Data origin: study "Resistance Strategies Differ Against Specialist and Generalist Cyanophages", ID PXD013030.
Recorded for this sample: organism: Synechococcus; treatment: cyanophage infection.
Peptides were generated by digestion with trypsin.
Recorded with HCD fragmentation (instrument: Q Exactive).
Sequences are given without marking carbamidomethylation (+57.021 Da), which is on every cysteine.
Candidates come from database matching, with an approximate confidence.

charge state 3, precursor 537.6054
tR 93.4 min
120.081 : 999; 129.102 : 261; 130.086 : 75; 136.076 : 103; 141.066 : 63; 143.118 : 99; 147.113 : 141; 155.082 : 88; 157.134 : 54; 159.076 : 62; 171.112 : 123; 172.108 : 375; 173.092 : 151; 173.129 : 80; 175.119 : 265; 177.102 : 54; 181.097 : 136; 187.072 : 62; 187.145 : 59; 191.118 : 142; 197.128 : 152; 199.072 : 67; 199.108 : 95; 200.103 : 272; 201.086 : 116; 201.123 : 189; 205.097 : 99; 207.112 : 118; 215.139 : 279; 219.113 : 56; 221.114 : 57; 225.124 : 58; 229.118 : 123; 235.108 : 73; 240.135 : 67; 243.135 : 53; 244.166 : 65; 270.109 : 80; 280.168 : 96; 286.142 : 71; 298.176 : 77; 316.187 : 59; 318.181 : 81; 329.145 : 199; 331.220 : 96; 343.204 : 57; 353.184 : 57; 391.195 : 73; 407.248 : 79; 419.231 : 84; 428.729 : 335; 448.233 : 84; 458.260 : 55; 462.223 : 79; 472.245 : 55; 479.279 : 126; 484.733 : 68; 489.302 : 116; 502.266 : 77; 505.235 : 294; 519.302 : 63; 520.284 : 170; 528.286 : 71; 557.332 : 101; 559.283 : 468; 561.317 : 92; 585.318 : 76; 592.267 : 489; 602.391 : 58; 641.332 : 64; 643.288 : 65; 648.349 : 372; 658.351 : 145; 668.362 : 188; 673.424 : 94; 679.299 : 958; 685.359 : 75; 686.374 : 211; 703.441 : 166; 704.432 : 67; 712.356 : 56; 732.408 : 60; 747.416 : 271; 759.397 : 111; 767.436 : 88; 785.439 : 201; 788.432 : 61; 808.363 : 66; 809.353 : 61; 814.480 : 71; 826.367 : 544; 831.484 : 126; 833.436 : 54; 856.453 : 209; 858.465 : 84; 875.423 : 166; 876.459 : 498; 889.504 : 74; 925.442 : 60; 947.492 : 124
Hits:
1. VEKDLTVFSSNSER [99%]
Elemental formula: C68H111N19O26 | Share of listed intensity explained: 34% | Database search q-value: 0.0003 | Observed mass: 1609.794 Da
Explained peaks: 175.119 y1 | 391.195 y3 | 505.235 y4 | 592.267 y5 | 679.299 y6 | 826.367 y7 | 925.442 y8 | 229.118 b2 | 472.245 b4 | 585.318 b5 | 686.374 b6 | 785.439 b7 | 808.363 y7-H2O | 668.362 b6-H2O | 767.436 b7-H2O | 201.123 a2 | 557.332 a5 | 458.260 KDLT internal | 120.081 F immonium